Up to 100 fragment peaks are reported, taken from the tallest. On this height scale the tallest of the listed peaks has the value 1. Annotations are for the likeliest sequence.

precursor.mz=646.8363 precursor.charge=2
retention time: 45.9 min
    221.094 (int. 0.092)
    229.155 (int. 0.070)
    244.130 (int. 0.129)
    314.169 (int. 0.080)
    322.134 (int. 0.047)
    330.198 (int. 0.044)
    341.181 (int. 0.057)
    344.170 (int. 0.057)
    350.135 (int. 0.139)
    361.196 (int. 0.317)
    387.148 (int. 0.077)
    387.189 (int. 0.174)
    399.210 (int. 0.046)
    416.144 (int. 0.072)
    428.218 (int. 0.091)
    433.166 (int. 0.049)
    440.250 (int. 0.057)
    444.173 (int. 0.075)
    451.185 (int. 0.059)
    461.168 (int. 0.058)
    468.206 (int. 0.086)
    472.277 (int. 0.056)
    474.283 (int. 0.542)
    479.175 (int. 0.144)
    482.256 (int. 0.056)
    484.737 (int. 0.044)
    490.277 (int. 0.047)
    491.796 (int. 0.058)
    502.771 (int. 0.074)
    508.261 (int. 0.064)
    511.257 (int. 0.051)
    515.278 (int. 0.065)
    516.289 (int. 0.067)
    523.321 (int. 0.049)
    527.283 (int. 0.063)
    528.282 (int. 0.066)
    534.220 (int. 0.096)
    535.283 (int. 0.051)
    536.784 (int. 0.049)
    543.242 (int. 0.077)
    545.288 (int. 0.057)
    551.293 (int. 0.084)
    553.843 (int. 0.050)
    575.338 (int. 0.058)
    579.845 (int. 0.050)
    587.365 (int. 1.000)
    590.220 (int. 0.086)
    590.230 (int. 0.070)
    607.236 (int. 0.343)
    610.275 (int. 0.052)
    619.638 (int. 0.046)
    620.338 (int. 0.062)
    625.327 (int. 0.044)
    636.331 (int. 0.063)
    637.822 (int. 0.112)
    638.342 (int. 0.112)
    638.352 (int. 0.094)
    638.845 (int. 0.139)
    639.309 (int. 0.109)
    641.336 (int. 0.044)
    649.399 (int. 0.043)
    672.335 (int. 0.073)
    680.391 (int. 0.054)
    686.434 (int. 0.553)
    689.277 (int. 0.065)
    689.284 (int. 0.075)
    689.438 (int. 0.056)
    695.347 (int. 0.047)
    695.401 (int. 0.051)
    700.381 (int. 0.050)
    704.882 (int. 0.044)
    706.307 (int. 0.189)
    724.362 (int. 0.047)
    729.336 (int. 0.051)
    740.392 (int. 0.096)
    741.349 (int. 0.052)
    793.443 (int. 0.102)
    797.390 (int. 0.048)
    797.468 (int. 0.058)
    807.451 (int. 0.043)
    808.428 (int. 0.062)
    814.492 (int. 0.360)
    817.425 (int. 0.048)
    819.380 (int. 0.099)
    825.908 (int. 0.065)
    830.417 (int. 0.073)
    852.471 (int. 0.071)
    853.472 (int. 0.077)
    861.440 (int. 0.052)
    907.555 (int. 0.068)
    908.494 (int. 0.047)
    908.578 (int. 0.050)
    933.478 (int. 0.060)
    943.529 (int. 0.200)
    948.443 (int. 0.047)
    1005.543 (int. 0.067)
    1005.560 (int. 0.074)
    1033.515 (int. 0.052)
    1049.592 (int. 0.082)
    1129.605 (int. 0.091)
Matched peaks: 221.094 b2, 322.134 a3, 344.170 y2-NH3, 350.135 b3, 361.196 y2, 387.148 EEQ internal, 444.173 GEEQ internal, 451.185 a4, 461.168 b4-H2O, 472.277 y7++, 474.283 y3, 479.175 b4, 528.282 y8-NH3++, 536.784 y8++, 587.365 y4, 590.220 b5-NH3, 607.236 b5, 637.822 p-H2O++, 686.434 y5, 689.277 b6-NH3, 706.307 b6, 797.468 y6-NH3, 814.492 y6, 819.380 b7, 943.529 y7, 1129.605 y9
Putative peptide: YGEEQVLIWR - 99%
Modifications: none; Error: +1.5 ppm; Matched intensity: 50%; Backbone bonds with an ion: 8 of 9; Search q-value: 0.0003; From protein: 2,3-bisphosphoglycerate-dependent phosphoglycerate mutase (gpmA, A0AA37NHI8); Protein positions: 116-125; Organism: Phocaeicola dorei; Order not fixed by the main ion series: W9-R10

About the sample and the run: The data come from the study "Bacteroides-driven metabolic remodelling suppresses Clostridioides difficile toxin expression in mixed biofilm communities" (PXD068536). The biological source of the sample is Phocaeicola dorei CL02T00C15. Recorded for this sample: strain: CL02T00C15; medium: SAB+ broth. Protease: trypsin. The experiment used timsTOF Pro as its mass spectrometer.